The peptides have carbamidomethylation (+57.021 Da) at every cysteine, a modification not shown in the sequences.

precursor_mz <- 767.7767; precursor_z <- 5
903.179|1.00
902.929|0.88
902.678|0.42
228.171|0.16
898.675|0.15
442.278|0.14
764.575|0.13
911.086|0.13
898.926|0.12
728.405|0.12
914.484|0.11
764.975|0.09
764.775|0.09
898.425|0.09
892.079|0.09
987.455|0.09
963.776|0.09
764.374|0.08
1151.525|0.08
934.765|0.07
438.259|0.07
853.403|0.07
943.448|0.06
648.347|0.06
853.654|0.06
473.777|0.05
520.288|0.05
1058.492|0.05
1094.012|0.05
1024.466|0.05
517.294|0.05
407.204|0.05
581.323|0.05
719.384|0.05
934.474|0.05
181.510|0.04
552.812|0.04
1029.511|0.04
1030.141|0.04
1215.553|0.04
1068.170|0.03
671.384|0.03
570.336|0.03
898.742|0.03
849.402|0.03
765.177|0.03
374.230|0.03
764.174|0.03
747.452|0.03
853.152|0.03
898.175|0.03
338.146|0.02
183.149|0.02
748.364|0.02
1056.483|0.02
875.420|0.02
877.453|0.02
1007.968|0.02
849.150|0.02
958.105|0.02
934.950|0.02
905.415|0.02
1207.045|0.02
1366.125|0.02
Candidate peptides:
1. VKPTHALQASAGPFQDATEHRQCFQDWGTQPVAR	confident
Modifications: only the fixed ones
Chemical formula: C167H252N52O51S
Error: +0.7 ppm
Intensity explained: 42%
Bond coverage: 19 of 33
From protein: Uncharacterized protein (CHLRE_06g278194v5, A8J907)
Interpreted peaks:
228.171	b_2
374.230	b_7²⁺
407.204	PTHA internal
438.259	b_8²⁺
442.278	y_4
473.777	b_9²⁺
517.294	b_10²⁺
520.288	PTHAL internal
552.812	b_11²⁺
570.336	y_5
581.323	b_12²⁺
648.347	PTHALQ internal
671.384	y_6
728.405	y_7
747.452	b_7
764.174	prec-H2O⁵⁺
764.374	prec-NH3⁵⁺
764.575	prec-NH3⁵⁺ M+1
764.775	prec-NH3⁵⁺ M+2
764.975	prec-NH3⁵⁺ M+3
892.079	y_22³⁺
911.086	y_23³⁺
914.484	y_8
934.765	y_24³⁺
943.448	y_15²⁺
963.776	y_25³⁺
987.455	y_26³⁺
1007.968	y_16²⁺
1029.511	y_9
1030.141	y_27³⁺
1058.492	y_17²⁺
1094.012	y_18²⁺
1151.525	y_19²⁺
1207.045	y_20-NH3²⁺
1215.553	y_20²⁺
1366.125	y_23²⁺

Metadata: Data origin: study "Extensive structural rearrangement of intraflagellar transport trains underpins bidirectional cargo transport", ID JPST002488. Biological source: Chlamydomonas reinhardtii. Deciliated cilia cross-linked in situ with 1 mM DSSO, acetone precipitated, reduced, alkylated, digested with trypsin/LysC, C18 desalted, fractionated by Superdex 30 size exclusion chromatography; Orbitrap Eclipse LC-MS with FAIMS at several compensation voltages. The sample: strain: CC-4422 (dhc1b-3, mt+); genotype: dhc1b-3 temperature-sensitive dynein-2 heavy chain mutant; material: cilia; treatment: 34 °C for 10 hours, in situ DSSO cross-linking; medium: Tris-acetate-phosphate (TAP); extract: DSSO cross-linked peptides, size exclusion chromatography fraction; fraction: SEC A4. The enzyme used for digestion was trypsin. The spectra were recorded on Orbitrap Eclipse.